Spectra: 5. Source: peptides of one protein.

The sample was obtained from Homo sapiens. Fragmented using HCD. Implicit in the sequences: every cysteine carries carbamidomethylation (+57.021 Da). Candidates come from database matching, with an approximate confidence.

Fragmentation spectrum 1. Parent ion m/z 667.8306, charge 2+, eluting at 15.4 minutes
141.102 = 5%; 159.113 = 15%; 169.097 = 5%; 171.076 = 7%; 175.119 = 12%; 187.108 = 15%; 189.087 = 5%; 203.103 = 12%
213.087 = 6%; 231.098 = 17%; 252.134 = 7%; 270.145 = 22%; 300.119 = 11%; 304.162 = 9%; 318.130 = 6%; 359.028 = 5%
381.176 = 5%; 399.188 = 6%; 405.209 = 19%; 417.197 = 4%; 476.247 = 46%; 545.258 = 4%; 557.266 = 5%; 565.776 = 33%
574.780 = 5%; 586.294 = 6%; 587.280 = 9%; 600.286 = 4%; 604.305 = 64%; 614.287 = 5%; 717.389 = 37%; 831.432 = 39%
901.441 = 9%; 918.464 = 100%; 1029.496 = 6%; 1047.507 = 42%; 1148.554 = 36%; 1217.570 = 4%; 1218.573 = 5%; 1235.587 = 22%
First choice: VSTESNLQATER (0.99)
Marked peaks: 159.113 is a2; 169.097 is b2-H2O; 171.076 is int. ST-H2O; 175.119 is y1; 187.108 is b2; 189.087 is int. ST; 203.103 is int. TE-CO; 213.087 is int. TE-H2O; 231.098 is int. TE; 270.145 is b3-H2O; 300.119 is int. STE-H2O; 304.162 is y2; 318.130 is int. STE; 399.188 is b4-H2O; 405.209 is y3; 417.197 is b4; 476.247 is y4; 565.776 is y10-H2O²⁺; 574.780 is y10²⁺; 586.294 is y5-H2O; 587.280 is y5-NH3; 604.305 is y5; 717.389 is y6; 831.432 is y7; 901.441 is y8-NH3; 918.464 is y8; 1029.496 is y9-H2O; 1047.507 is y9; 1148.554 is y10; 1217.570 is y11-H2O; 1218.573 is y11-H2O+i; 1235.587 is y11

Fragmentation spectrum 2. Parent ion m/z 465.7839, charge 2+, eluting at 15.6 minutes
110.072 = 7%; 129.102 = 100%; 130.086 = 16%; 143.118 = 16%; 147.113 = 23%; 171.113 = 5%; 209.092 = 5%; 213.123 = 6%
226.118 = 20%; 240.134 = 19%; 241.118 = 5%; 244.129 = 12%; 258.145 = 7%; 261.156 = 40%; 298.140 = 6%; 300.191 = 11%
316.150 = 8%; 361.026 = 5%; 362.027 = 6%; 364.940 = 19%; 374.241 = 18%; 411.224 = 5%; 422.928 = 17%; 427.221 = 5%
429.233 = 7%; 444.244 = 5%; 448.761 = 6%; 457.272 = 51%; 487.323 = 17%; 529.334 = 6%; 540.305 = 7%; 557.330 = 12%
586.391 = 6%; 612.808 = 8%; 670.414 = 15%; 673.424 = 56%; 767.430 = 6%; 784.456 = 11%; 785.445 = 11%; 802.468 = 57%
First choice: KESVLLNK (0.99)
Marked peaks: 129.102 is y1-H2O; 130.086 is y1-NH3; 147.113 is y1; 240.134 is b2-H2O; 241.118 is b2-NH3; 244.129 is y2-NH3; 258.145 is b2; 261.156 is y2; 298.140 is int. ESV-H2O; 300.191 is int. SVL; 316.150 is int. ESV; 374.241 is y3; 427.221 is b4-NH3; 429.233 is int. ESVL; 444.244 is b4; 457.272 is parent-NH3²⁺; 487.323 is y4; 529.334 is a5; 540.305 is b5-NH3; 557.330 is b5; 586.391 is y5; 670.414 is b6; 673.424 is y6; 767.430 is b7-NH3; 784.456 is b7; 785.445 is y7-NH3; 802.468 is y7

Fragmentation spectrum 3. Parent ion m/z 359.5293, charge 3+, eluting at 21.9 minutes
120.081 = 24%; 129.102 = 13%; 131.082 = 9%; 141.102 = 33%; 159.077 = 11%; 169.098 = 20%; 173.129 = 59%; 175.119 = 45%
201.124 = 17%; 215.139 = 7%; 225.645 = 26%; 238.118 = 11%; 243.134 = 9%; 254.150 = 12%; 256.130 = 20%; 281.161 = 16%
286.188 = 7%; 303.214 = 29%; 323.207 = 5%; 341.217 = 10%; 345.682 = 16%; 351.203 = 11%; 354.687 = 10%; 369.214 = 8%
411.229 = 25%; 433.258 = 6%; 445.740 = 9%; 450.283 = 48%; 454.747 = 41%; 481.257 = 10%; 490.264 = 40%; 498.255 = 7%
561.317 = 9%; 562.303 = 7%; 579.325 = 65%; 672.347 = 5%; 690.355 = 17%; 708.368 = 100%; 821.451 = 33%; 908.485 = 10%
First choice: PASLEEFKR (0.99)
Marked peaks: 120.081 is imm(F); 131.082 is int. AS-CO; 141.102 is a2; 159.077 is int. AS; 169.098 is b2; 173.129 is int. SL-CO; 175.119 is y1; 201.124 is int. SL; 215.139 is int. LE-CO; 225.645 is y3²⁺; 238.118 is b3-H2O; 243.134 is int. LE; 256.130 is b3; 281.161 is y4-H2O²⁺; 286.188 is y2-NH3; 303.214 is y2; 341.217 is a4; 345.682 is y5-H2O²⁺; 351.203 is b4-H2O; 354.687 is y5²⁺; 369.214 is b4; 411.229 is y6²⁺; 433.258 is y3-NH3; 445.740 is y7-H2O²⁺; 450.283 is y3; 454.747 is y7²⁺; 481.257 is y8-H2O²⁺; 490.264 is y8²⁺; 498.255 is b5; 561.317 is y4-H2O; 562.303 is y4-NH3; 579.325 is y4; 690.355 is y5-H2O; 708.368 is y5; 821.451 is y6; 908.485 is y7

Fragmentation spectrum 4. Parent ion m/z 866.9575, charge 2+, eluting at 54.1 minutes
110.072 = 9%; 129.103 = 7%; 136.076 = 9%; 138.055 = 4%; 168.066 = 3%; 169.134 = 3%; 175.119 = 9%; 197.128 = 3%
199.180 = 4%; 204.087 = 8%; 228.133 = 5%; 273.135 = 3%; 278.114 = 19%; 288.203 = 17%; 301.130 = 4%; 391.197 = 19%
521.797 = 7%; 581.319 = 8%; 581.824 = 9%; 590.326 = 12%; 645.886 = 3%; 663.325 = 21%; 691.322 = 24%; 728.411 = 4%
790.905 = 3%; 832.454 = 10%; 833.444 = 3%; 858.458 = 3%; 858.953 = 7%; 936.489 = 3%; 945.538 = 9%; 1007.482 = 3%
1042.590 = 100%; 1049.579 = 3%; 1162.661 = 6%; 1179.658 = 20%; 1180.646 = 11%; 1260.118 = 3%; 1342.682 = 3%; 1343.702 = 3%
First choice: YNLYHPLGSELASIR (0.99)
Marked peaks: 110.072 is imm(H); 136.076 is imm(Y); 175.119 is y1; 228.133 is int. NL; 273.135 is int. YH-CO; 278.114 is b2; 288.203 is y2; 301.130 is int. YH; 391.197 is b3; 521.797 is y10²⁺; 581.319 is y11-H2O²⁺; 581.824 is y11-H2O²⁺+i; 590.326 is y11²⁺; 663.325 is a5; 691.322 is b5; 832.454 is y8; 945.538 is y9; 1042.590 is y10; 1179.658 is y11

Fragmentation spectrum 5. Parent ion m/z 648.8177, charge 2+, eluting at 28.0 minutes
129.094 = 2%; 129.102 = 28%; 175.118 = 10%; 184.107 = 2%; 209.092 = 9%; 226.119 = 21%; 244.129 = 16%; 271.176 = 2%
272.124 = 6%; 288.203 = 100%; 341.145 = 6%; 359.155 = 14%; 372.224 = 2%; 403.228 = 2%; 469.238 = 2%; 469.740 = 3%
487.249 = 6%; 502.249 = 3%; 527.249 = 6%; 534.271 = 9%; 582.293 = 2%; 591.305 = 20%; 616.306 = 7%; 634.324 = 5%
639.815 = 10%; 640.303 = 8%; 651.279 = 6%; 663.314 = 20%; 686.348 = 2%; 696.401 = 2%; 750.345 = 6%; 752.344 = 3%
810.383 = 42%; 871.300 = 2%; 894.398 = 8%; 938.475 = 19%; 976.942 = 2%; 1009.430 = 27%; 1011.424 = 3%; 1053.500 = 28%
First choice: DKDKFEMDLR (0.99)
Marked peaks: 175.118 is y1; 226.119 is b2-H2O; 244.129 is b2; 271.176 is y2-NH3; 288.203 is y2; 341.145 is b3-H2O; 359.155 is b3; 372.224 is int. KDK; 403.228 is y3; 469.238 is b4-H2O; 469.740 is y7²⁺; 487.249 is b4; 527.249 is y8²⁺; 534.271 is y4; 582.293 is y9-H2O²⁺; 591.305 is y9²⁺; 616.306 is b5-H2O; 634.324 is b5; 639.815 is parent-H2O²⁺; 640.303 is parent-NH3²⁺; 663.314 is y5; 810.383 is y6; 894.398 is b7; 938.475 is y7; 1009.430 is b8; 1053.500 is y8

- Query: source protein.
  Plasmalemma vesicle-associated protein (PLVAP, Q9BX97).

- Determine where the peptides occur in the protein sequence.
  VSTESNLQATER (54-65), KESVLLNK (183-190), DKDKFEMDLR (229-238), YNLYHPLGSELASIR (255-269), PASLEEFKR (415-423).

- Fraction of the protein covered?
  Together they cover 54 out of 442 residues (12%).